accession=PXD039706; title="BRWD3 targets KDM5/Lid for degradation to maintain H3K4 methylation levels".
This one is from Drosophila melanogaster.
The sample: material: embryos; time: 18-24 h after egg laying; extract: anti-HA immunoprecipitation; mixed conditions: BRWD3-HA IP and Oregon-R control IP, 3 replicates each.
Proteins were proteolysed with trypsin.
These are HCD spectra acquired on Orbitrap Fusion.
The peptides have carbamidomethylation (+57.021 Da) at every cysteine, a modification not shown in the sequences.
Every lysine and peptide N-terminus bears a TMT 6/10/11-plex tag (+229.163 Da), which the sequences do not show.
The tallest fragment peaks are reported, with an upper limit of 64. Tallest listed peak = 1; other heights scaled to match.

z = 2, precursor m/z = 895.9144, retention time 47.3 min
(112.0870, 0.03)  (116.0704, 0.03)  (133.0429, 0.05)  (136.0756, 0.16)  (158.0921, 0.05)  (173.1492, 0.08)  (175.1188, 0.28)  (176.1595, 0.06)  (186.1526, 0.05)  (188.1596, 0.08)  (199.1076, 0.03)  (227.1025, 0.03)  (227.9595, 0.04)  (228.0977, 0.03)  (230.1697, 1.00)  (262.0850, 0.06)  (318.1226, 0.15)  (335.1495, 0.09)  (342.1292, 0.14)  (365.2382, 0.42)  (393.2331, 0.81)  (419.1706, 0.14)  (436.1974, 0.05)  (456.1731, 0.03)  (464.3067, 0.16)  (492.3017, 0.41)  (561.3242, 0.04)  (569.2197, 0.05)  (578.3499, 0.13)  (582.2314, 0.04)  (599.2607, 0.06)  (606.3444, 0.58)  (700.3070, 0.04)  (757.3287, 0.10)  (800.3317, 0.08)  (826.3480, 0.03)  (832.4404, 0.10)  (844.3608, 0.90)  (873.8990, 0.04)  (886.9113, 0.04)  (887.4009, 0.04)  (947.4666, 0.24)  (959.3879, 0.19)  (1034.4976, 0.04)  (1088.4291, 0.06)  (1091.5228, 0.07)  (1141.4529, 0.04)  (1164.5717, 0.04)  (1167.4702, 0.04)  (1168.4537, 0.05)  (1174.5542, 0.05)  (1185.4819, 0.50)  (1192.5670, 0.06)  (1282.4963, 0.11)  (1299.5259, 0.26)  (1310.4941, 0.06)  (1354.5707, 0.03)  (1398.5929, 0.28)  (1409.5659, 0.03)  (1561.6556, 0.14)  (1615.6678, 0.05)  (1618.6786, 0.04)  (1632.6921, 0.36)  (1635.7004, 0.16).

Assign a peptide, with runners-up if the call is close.
YVNPEDSGTYTCR, firm, 99%

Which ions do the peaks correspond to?
ion	m/z
imm(R-NH3)	112.0870
imm(C(cam))	133.0429
imm(Y)	136.0756
y1-NH3	158.0921
y1	175.1188
int. PE-CO	199.1076
int. PE	227.1025
cleaved tag	230.1697
int. TC	262.0850
y2-NH3	318.1226
y2	335.1495
int. PED	342.1292
a1	365.2382
b1	393.2331
y3-NH3	419.1706
y3	436.1974
int. NPED	456.1731
a2	464.3067
b2	492.3017
a3	578.3499
y4-NH3	582.2314
y4	599.2607
b3	606.3444
y5	700.3070
y6	757.3287
y7-H2O	826.3480
b5	832.4404
y7	844.3608
parent-H2O(2+)	886.9113
parent-NH3(2+)	887.4009
b6	947.4666
y8	959.3879
b7	1034.4976
y9	1088.4291
b8	1091.5228
a9	1164.5717
y10-H2O	1167.4702
y10-NH3	1168.4537
b9-H2O	1174.5542
y10	1185.4819
b9	1192.5670
y11-NH3	1282.4963
y11	1299.5259
y12	1398.5929

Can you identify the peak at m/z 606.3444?
For m/z 606.3444, the assignment is b3: the first 3 residues (YVN), charge 1+.

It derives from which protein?
Titin (sls, Q9I7U4), residues 1754 to 1766.